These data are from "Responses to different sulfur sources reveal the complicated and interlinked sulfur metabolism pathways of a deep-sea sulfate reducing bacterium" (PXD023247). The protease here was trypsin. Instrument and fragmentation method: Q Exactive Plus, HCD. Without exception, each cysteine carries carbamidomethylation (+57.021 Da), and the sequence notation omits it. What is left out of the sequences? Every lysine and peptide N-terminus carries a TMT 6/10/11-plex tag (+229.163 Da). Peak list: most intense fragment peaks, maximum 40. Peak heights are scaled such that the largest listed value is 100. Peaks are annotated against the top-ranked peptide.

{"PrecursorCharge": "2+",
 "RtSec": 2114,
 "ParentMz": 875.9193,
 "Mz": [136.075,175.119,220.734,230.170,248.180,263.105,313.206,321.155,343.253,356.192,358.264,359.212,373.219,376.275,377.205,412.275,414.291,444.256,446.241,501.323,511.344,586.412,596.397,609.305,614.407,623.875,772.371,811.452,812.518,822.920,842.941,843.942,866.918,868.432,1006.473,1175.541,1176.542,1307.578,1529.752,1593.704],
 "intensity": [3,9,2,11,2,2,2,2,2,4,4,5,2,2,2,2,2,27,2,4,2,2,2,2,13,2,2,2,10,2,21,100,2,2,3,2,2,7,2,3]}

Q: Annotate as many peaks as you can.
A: 175.12 y1 | 373.22 y3 | 444.26 y4 | 359.21 b1 | 446.24 b2 | 609.31 b3 | 772.37 b4 | 1006.47 b6 | 1307.58 b8 | 356.19 y3-17 | 866.92 p-18^2+ | 136.08 Y immonium | 230.17 intact tag

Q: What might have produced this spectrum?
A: ESYYAYWDAPTR (99%)